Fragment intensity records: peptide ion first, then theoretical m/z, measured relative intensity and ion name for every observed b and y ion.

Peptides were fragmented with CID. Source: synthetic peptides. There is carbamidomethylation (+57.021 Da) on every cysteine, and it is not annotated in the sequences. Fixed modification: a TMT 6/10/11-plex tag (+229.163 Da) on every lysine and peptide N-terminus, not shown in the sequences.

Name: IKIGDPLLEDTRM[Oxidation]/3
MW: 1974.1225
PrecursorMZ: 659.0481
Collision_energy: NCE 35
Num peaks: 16
343.254 1 b1
350.760 2 b2^2+
407.302 2 b3^2+
423.202 17 y3
435.812 1 b4^2+
493.326 100 b5^2+
538.229 1 y4
598.394 7 b7^2+
638.316 79 y11^2+
719.458 5 b9^2+
776.971 78 b10^2+
780.356 1 y6
816.945 1 y12^2+
827.495 2 b11^2+
985.645 4 b5
990.492 27 y8

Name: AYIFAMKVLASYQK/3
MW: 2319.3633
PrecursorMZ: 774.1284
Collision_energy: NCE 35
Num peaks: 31
301.207 12 b1
376.276 26 y1
377.718 5 y4^2+
464.271 18 b2
504.334 16 y2
577.355 20 b3
642.383 93 b7^2+
667.398 19 y3
691.917 100 b8^2+
697.942 24 y8^2+
724.423 22 b4
748.459 90 b9^2+
754.430 55 y4
763.462 12 y9^2+
783.978 31 b10^2+
795.460 15 b5
798.981 20 y10^2+
825.467 60 y5
827.494 35 b11^2+
872.515 45 y11^2+
909.025 9 b12^2+
926.501 18 b6
929.057 31 y12^2+
938.551 45 y6
973.055 30 b13^2+
1010.589 50 y13^2+
1037.619 22 y7
1283.759 2 b7
1382.827 3 b8
1495.911 2 b9
1566.948 2 b10

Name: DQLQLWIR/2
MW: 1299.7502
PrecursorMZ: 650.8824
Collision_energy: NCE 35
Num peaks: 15
288.203 5 y2
345.197 48 b1
358.216 4 y5^2+
414.758 1 y6^2+
473.256 26 b2
474.282 16 y3
586.340 26 b3
587.366 16 y4
714.398 64 b4
715.425 36 y5
827.482 100 b5
828.509 53 y6
956.568 74 y7
1013.562 50 b6
1126.646 30 b7